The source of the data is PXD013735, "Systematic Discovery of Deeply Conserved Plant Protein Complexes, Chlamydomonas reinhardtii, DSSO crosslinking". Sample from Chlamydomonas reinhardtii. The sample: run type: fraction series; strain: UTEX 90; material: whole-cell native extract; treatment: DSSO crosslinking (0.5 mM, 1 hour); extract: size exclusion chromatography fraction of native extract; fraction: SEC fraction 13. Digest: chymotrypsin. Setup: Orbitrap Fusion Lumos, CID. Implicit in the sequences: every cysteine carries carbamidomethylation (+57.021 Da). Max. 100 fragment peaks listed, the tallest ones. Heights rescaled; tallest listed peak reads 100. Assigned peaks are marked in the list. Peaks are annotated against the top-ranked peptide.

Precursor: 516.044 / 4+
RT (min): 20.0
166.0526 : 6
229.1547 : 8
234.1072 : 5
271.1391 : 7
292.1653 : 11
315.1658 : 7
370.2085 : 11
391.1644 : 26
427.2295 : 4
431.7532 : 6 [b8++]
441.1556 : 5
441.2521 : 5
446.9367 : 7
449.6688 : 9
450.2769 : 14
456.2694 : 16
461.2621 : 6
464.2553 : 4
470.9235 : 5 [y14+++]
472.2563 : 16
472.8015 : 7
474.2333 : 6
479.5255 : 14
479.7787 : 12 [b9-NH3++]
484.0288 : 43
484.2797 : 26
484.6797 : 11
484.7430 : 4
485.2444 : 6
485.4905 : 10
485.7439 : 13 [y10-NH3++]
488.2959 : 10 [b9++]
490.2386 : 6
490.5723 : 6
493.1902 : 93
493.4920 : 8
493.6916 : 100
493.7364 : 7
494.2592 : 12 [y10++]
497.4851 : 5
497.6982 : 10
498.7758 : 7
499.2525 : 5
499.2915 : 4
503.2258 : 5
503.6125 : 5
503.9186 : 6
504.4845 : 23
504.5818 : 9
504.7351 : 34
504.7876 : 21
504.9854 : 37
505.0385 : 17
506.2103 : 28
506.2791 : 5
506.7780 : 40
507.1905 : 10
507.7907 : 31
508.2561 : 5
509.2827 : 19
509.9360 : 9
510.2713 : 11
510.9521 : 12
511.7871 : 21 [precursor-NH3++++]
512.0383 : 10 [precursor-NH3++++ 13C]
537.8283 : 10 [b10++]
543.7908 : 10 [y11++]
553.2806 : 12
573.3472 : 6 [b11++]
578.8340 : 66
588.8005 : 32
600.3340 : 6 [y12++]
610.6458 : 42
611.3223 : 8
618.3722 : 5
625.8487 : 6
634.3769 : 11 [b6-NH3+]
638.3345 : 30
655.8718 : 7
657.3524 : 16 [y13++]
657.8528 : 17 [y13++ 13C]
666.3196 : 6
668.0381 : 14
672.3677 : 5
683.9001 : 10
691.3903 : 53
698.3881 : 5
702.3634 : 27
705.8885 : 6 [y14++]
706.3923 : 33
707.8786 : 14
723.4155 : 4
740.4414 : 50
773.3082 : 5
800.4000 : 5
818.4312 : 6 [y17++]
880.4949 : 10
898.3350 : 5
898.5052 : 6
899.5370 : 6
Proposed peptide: RRIPGAPNLVAASGGGRQRQ
P(correct): 0.90
Mods: none | Matched intensity: 12% | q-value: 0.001 | Species: Chlamydomonas reinhardtii | Precursor neutral mass: 2060.147 Da | Order not shown by the fragments: R1-I3, P4-A6, A12-Q20